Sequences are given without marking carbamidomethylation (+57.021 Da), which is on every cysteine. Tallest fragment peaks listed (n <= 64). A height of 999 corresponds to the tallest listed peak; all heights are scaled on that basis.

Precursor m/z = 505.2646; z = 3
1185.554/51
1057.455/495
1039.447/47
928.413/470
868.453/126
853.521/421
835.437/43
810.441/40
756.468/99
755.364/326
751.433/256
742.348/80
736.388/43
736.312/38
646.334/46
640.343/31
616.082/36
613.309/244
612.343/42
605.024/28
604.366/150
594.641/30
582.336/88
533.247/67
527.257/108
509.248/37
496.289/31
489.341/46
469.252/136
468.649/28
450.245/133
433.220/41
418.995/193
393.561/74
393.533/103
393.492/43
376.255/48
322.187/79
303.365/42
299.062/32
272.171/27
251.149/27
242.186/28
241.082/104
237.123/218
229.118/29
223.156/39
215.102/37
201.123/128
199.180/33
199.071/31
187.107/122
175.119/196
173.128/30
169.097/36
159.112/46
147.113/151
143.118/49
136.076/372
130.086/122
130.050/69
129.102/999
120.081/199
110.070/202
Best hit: RGPESIDLINM[Oxidation]PR
Probability: 0.99
Chemical formula: C63H108N20O21S
Theoretical neutral mass: 1512.7719 Da
Precursor mass error: +0.1 ppm
Protein match: EGF-like domain-containing protein (G4VMM4)
Position in protein: 371-383
Taxon: Schistosoma mansoni
Matched peaks: 175.119 (y1) | 272.171 (y2) | 469.252 (y4-CH4SO) | 509.248 (b5-H2O) | 527.257 (b5) | 533.247 (y4) | 582.336 (y5-CH4SO) | 612.343 (a6) | 640.343 (b6) | 646.334 (y5) | 755.364 (b7) | 868.453 (b8)
Another precursor seems to contribute: VDLKEGEEYQFR, 3+, precursor 504.91. Ions: 215.102 (b2) | 322.187 (y2) | 450.245 (y3) | 613.309 (y4) | 742.348 (y5) | 928.413 (y7) | 1057.455 (y8) | 1185.554 (y9)

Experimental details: The sample material stems from Schistosoma mansoni. The sample: material: esophageal fragment of adult worm; time: adult, 45 days after mouse infection. The protein sample was treated with trypsin for digestion. Analysis was carried out on Q Exactive HF.